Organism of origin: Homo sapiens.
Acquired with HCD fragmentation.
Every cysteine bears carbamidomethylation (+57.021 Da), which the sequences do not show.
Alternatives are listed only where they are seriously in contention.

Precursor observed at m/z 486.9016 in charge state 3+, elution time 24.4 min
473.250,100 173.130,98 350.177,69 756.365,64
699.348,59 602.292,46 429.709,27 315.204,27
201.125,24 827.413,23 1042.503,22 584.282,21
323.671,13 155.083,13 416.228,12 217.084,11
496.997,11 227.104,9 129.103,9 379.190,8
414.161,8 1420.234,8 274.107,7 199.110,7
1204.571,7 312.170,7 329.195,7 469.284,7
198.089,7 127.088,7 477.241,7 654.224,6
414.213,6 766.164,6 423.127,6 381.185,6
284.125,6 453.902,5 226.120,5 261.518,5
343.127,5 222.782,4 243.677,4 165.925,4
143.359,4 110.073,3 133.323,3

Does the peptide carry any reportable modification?
Nope.

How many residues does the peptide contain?
Residue count: 16.

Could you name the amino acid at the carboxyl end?
Arginine, symbol R.

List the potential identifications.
{"TVSEGSAAGPEGSGPR": "99%"}

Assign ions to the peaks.
127.09 GP-CO internal, 155.08 GP internal, 173.13 a2, 199.11 PE-CO internal, 201.13 b2, 217.08 SE internal, 226.12 AGP internal, 227.10 PE internal, 274.11 SEG internal, 284.13 GPE internal, 312.17 y3-NH3, 329.20 y3, 350.18 y7^2, 414.21 y9^2, 416.23 y4, 473.25 y5, 584.28 y6-H2O, 602.29 y6, 699.35 y7, 756.37 y8, 827.41 y9, 1042.50 y12

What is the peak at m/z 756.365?
m/z 756.365 corresponds to y8, i.e. the last 8 residues (GPEGSGPR), charge 1+.

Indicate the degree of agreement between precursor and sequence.
Calculation gives m/z 486.8988, hence an error of +5.7 ppm.

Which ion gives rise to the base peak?
That peak, m/z 473.250, is y5: the last 5 residues (GSGPR), charge 1+.

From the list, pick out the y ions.
y3, y4, y5, y6, y7, y8, y9 and y12.